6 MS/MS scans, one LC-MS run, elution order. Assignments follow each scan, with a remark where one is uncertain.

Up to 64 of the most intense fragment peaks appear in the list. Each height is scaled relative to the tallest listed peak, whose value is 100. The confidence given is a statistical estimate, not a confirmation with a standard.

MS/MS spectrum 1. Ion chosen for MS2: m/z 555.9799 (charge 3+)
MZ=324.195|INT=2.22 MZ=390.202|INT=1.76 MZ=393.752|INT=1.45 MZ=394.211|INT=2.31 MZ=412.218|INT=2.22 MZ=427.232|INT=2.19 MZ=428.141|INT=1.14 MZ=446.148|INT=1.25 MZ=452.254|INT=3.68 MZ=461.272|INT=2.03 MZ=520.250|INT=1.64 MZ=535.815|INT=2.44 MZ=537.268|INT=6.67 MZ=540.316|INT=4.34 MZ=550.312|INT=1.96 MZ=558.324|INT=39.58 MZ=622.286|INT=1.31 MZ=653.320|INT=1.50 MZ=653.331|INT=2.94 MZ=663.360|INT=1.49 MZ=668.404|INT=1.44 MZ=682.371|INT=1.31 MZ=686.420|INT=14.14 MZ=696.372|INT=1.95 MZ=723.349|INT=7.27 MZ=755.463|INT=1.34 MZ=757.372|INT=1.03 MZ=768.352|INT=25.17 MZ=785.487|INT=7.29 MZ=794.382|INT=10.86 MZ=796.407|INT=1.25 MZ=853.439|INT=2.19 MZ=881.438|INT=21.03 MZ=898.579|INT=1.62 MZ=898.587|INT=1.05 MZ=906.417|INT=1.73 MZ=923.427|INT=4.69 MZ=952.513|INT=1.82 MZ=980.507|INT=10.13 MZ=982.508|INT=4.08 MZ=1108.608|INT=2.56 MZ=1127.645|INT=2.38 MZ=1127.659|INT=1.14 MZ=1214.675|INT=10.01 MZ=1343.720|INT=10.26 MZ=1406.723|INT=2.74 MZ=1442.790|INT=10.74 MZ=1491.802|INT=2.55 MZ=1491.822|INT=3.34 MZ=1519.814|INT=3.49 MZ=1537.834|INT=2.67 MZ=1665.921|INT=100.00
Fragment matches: no assignments
Proposed peptides: no confident match

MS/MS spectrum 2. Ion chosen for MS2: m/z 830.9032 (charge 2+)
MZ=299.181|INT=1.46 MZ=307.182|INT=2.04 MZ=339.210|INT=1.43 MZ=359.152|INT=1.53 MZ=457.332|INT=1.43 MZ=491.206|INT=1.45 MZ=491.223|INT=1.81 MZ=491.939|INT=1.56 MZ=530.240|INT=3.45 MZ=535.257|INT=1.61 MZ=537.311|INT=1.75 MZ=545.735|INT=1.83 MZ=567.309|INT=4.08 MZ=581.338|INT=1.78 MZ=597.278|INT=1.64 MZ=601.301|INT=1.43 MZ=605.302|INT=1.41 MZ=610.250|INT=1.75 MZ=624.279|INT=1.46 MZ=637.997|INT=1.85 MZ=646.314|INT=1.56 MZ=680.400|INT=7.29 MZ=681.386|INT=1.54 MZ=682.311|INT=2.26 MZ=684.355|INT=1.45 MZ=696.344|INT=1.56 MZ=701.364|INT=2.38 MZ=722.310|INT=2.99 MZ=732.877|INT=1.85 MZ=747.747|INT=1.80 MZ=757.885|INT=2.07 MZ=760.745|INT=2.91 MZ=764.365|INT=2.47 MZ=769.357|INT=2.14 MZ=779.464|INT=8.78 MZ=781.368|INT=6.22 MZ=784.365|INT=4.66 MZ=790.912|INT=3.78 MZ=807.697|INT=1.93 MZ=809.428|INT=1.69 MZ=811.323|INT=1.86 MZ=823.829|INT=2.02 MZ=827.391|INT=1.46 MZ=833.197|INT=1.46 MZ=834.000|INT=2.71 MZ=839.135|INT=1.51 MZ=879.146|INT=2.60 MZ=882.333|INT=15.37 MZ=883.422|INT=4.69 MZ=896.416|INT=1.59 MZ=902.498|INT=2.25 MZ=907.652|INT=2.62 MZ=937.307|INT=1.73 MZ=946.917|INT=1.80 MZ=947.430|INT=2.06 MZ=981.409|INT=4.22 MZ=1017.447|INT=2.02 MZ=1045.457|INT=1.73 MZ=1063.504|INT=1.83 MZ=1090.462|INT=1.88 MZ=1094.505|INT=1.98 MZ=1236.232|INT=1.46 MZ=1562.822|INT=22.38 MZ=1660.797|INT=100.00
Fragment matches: y7 882.333 | y8 +V 981.409 | y8++ 491.206 | y9 +I 1094.505 | y13++ 781.368 | b5 567.309 | b6 +I 680.400 | b7 +V 779.464 | y7-H3PO4 784.365 | y8-H3PO4 883.422 | b3-H2O 307.182 | precursor 1660.797
Proposed peptides: {"VPQLEIVPNS(+79.97)AEER": 0.90}
Matched intensity: 57%

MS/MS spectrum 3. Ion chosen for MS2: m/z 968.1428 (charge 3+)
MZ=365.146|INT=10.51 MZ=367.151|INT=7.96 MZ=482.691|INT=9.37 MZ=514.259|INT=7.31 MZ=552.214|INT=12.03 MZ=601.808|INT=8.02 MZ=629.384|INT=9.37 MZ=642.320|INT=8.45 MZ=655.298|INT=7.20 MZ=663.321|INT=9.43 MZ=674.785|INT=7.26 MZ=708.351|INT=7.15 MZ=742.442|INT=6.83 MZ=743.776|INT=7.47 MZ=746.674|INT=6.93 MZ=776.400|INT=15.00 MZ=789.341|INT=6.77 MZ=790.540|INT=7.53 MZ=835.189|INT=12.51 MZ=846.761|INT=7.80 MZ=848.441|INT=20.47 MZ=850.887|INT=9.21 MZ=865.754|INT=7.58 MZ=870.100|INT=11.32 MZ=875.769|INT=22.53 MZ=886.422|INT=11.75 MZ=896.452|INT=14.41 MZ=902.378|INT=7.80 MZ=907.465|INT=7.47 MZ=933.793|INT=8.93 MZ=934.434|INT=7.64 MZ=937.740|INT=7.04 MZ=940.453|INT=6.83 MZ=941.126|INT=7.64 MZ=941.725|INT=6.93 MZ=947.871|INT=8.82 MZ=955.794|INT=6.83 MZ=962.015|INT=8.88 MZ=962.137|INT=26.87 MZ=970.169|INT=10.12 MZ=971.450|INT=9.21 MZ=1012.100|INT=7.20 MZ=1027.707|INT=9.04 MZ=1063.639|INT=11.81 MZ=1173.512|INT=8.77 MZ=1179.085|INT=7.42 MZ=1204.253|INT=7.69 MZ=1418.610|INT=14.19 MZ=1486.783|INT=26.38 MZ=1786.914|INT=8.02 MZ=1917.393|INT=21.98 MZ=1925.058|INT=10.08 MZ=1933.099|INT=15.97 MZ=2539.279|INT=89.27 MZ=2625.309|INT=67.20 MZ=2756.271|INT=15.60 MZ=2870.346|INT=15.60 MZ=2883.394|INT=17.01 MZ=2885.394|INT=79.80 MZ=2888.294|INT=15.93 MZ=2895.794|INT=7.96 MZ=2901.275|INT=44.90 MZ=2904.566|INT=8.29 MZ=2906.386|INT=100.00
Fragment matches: no assignments
Proposed peptides: none found

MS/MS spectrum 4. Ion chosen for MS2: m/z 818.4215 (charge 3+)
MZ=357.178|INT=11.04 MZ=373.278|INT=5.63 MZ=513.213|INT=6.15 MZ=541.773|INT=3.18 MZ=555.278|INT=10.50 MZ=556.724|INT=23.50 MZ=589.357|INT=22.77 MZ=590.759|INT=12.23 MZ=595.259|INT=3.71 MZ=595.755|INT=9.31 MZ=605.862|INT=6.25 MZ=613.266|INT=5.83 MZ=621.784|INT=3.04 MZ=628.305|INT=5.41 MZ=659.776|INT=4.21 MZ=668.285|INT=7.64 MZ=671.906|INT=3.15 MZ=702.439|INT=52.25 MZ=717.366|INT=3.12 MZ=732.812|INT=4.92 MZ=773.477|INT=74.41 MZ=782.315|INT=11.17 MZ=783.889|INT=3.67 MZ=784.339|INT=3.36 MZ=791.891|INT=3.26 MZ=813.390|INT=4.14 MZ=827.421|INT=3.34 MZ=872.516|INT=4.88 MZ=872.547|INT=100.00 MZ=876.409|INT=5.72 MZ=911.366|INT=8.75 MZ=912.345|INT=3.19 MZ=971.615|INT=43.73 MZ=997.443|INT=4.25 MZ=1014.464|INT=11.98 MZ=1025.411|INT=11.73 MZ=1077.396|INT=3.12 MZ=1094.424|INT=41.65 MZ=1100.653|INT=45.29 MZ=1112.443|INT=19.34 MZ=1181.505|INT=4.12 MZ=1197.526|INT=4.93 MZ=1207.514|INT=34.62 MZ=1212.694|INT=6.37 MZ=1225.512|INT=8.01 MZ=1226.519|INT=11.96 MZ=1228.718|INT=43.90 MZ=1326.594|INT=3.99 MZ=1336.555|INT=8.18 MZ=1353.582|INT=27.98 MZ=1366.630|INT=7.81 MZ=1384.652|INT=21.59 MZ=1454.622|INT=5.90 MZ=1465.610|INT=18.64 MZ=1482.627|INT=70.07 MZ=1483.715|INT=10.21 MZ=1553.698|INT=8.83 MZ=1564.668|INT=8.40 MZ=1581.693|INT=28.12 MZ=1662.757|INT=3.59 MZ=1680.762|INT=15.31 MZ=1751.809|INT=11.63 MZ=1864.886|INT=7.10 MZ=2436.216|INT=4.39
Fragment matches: y3 +LLK 373.278 | y5 +DT 589.357 | y6 +I 702.439 | y7 +A 773.477 | y8 +V 872.547 | y9 +V 971.615 | y10 +E 1100.653 | y11 +Q 1228.718 | b6 782.315 | b7 +E 911.366 | b8 +N 1025.411 | b8++ 513.213 | b9 +S 1112.443 | b9++ 556.724 | b10 +L 1225.512 | b10++ 613.266 | b11 +Q 1353.582 | b12 +E 1482.627 | b13 +V 1581.693 | b14 +V 1680.762 | b15 +A 1751.809 | b15++ 876.409 | b16 +I 1864.886 | y11-H2O++ 605.862 | b7-H3PO4 813.390 | b9-H3PO4 1014.464 | b9-H2O 1094.424 | b10-H2O 1207.514 | b11-NH3 1336.555 | b11-H3PO4++ 628.305 | b11-H2O++ 668.285 | b12-H3PO4 1384.652 | b12-NH3 1465.610 | b12-H2O++ 732.812 | b13-H3PO4 1483.715 | b13-NH3 1564.668 | b14-H2O 1662.757 | b14-H3PO4++ 791.891 | b15-H3PO4++ 827.421 | a10 1197.526 | a12 1454.622 | a13 1553.698 | internal-QEV 357.178 | b10 isotope 1226.519
Proposed peptides: {"RTQS(+79.97)TQENSLQEVVAIDTLLK": 0.40, "RTQST(+79.97)QENSLQEVVAIDTLLK": 0.35, "RT(+79.97)QSTQENSLQEVVAIDTLLK": 0.25}
Same sequence; the site is what is uncertain.

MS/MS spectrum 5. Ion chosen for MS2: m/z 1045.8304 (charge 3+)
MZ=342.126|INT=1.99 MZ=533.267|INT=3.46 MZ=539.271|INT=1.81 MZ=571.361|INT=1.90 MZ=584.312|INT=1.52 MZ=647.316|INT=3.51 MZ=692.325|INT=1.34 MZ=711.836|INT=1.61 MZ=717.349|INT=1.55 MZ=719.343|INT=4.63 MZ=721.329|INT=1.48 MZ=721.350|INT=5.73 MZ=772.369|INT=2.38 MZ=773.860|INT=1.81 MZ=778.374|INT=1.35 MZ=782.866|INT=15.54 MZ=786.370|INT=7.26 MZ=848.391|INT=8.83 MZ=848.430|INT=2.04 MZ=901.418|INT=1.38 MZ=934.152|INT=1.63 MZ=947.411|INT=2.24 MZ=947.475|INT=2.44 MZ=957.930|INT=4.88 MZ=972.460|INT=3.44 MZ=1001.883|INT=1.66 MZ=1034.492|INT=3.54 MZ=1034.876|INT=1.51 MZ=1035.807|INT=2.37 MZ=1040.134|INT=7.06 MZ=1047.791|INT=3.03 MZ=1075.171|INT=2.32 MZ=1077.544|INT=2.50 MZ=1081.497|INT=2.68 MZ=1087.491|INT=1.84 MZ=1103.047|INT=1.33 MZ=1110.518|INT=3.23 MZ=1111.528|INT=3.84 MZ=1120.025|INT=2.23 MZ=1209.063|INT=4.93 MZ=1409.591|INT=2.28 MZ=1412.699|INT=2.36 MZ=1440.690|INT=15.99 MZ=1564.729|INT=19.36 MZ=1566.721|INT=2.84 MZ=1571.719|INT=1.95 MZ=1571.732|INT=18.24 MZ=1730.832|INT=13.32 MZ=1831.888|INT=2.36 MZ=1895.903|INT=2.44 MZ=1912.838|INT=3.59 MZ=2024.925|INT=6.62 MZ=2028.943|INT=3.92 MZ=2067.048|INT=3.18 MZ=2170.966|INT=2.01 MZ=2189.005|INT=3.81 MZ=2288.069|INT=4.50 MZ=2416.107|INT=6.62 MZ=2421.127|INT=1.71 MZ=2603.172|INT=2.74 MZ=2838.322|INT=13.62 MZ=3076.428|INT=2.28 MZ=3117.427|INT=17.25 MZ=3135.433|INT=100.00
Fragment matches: y5 533.267 | y6 +W 719.343 | y7 +E 848.391 | y8 +V 947.475 | y9 +Y 1110.518 | y13 1564.729 | y13++ 782.866 | b9 1077.544 | b9++ 539.271 | b11++ +TD 647.316 | b12 +F 1440.690 | b13 +M 1571.732 | b13++ 786.370 | b16 +PED 1912.838 | b18 +IY 2189.005 | b19 +V 2288.069 | b20++ +E 1209.063 | b21 +W 2603.172 | y13-H2O++ 773.860 | b12-H2O++ 711.836 | b18-H2O 2170.966 | a12 1412.699 | precursor-NH3+++ 1040.134 | precursor 3135.433 | internal-PEDIYV 717.349 | y9 isotope 1111.528
Proposed peptides: {"KQVTLTC(+57.02)M(+15.99)VTDFMPEDIYVEWTNNGK": 0.90}
Matched intensity: 64%

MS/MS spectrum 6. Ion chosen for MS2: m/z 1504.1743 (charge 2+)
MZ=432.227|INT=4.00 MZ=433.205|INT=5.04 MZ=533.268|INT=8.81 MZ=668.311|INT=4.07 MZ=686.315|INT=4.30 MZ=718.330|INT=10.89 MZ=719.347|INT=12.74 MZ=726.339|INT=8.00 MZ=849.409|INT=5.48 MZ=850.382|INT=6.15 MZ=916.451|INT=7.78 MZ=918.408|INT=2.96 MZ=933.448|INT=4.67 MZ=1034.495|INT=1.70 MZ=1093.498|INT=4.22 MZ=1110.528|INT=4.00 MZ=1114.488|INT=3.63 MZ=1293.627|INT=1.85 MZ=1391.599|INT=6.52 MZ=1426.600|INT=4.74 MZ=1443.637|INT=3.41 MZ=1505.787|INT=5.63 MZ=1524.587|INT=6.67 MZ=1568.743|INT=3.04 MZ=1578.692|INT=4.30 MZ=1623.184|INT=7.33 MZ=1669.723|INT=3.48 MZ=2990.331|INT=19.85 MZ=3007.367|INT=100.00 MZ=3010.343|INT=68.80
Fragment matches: y4 432.227 | y5 +T 533.268 | y6 +W 719.347 | y9 +YVE 1110.528 | b8 933.448 | b9 +T 1034.495 | b12 +DFM(+15.99) 1443.637 | b14 +PE 1669.723 | y9-NH3 1093.498 | b6-NH3 686.315 | b12-NH3 1426.600 | precursor 3007.367
Proposed peptides: {"QVTLTC(+57.02)MVTDFM(+15.99)PEDIYVEWTNNGK": 0.85}
Matched intensity: 47%

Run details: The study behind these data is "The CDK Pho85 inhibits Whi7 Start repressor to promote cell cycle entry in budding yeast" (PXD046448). Taxon: Saccharomyces cerevisiae. Recorded for this sample: genotype: wild type. Proteins were cut into peptides with trypsin.